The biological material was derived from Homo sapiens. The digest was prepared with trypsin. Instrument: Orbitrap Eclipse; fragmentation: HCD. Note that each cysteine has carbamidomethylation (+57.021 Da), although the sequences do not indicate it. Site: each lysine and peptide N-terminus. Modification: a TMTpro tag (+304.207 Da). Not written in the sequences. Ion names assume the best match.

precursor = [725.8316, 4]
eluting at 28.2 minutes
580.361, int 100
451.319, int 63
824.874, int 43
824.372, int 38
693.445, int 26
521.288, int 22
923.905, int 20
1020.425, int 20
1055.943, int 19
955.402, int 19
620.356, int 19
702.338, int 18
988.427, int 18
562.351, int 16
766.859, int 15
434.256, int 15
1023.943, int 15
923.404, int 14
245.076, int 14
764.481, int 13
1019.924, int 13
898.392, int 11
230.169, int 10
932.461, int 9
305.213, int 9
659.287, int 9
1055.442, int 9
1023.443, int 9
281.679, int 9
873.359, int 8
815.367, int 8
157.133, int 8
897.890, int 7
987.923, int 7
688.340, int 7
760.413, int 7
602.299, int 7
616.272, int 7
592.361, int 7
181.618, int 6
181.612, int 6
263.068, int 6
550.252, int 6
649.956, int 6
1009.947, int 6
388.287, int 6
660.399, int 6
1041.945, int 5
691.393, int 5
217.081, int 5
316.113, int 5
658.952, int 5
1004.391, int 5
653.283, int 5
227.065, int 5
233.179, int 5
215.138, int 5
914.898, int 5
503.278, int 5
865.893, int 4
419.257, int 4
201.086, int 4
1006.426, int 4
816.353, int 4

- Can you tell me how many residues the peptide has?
  Residue count: 20.

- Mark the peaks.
  201.09  internal AE
217.08  internal ED-28
227.07  internal ED-18
245.08  internal ED
263.07  internal DM[Oxidation]
281.68  y_2-18(2+)
305.21  cleaved tag
316.11  internal DEA
434.26  b_1
451.32  y_1
503.28  b_2-18
521.29  b_2
562.35  y_2-18
580.36  y_2
592.36  a_3
602.30  b_9-98(2+)
620.36  b_3
691.39  b_4
693.45  y_3
702.34  b_11-98(2+)
760.41  b_5-98
764.48  y_4
766.86  b_12-98(2+)
824.37  b_13-98(2+)
824.87  b_13-98(2+) iso1
873.36  b_13(2+)
897.89  b_14-98(2+)
898.39  b_14-98(2+) iso1
932.46  b_7-98
955.40  b_15-98(2+)
1004.39  b_15(2+)
1019.92  b_16-98(2+)
1020.43  b_16-98(2+) iso1
1055.44  b_17-98(2+)
1055.94  b_17-98(2+) iso1

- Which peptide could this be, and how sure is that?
  ESVAS[Phospho]GDDRAEEDM[Oxidation]DEAIEK
Confidence in the match: 99%
Also possible: none in contention